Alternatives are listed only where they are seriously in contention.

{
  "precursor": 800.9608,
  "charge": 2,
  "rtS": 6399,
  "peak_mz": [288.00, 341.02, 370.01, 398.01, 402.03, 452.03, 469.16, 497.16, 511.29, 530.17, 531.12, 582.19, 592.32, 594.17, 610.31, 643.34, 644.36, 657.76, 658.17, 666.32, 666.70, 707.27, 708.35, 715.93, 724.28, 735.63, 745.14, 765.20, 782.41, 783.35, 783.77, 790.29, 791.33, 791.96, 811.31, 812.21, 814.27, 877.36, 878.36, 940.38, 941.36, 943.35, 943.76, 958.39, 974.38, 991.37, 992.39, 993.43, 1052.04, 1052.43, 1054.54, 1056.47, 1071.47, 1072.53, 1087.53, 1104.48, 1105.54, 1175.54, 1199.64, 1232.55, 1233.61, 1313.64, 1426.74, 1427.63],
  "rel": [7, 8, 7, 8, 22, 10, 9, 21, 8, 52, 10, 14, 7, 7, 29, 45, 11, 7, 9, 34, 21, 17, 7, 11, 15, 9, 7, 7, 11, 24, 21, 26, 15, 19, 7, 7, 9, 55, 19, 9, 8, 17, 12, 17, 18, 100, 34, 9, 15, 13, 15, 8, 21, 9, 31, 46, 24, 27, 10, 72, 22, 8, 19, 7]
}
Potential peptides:
- LGVVGALNSFIQNIR (99%)
PTMs: none; Formula: C72H121N21O20; Bonds covered: 13 of 14; Neutral mass: 1599.907 Da; Order not fixed by the main ion series: L1-G2
Interpreted peaks: 288.00 = y2, 341.02 = a4, 402.03 = y3, 469.16 = a6, 497.16 = b6, 530.17 = y4, 531.12 = y4 13C, 592.32 = b7-18, 610.31 = b7, 643.34 = y5, 644.36 = y5 13C, 666.32 = y12(2+), 707.27 = b8-17, 708.35 = b8-17 13C, 715.93 = y13(2+), 724.28 = b8, 783.35 = a9, 790.29 = y6, 791.33 = y6 13C, 791.96 = p-18(2+), 811.31 = b9, 877.36 = y7, 878.36 = y7 13C, 940.38 = b10-18, 958.39 = b10, 974.38 = y8-17, 991.37 = y8, 992.39 = y8 13C, 1054.54 = b11-17, 1071.47 = b11, 1072.53 = b11 13C, 1104.48 = y9, 1105.54 = y9 13C, 1175.54 = y10, 1199.64 = b12, 1232.55 = y11, 1233.61 = y11 13C, 1426.74 = b14, 1427.63 = b14 13C

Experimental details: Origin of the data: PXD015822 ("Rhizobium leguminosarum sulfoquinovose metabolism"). Source species: Rhizobium cf. leguminosarum. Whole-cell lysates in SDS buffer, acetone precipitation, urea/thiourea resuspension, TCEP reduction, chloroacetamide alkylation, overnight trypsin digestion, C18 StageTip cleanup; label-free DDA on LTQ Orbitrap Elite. Experimental condition: material: whole cell lysate; treatment: sulfoquinovose. enzyme=trypsin. Instrument and fragmentation method: LTQ Orbitrap Elite, CID. Low-resolution MS/MS; allow 0.5 m/z on fragment masses.